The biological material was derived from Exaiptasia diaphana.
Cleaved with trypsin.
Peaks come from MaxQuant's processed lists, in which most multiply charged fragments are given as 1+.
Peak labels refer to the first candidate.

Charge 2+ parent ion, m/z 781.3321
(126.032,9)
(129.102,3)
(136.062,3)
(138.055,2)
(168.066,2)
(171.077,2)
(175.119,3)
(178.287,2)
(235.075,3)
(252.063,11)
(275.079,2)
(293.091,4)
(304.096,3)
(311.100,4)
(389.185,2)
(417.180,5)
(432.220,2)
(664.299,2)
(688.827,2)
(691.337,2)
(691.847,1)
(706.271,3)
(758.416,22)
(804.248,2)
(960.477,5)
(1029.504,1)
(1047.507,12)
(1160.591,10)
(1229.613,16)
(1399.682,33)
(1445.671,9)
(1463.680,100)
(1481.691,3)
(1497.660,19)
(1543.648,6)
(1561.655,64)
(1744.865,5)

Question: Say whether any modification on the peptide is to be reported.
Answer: Yes. To report: oxidation on M2 and phosphorylation on S3.

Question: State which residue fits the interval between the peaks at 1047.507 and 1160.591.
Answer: With a residue mass of 113.084, leucine or isoleucine (L/I) matches the gap of 113.084.

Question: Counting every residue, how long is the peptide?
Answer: 13 residues.

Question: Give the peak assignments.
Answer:
175.119,y1 +R
432.220,y3 +QE
758.416,y6 +PTK
960.477,y8 +SD
1047.507,y9 +S
1160.591,y10 +L
664.299,y11²⁺ +S[Phospho]
235.075,b2 +SM[Oxidation]
804.248,b7
1029.504,y9-H2O
1229.613,y11-H3PO4
688.827,y12-H3PO4²⁺
171.077,b2-CH4SO
304.096,b3-H3PO4
417.180,b4-H3PO4
706.271,b7-H3PO4
1561.655,parent

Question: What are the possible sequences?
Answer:
1. SM[Oxidation]S[Phospho]LSSDPTKQER	0.99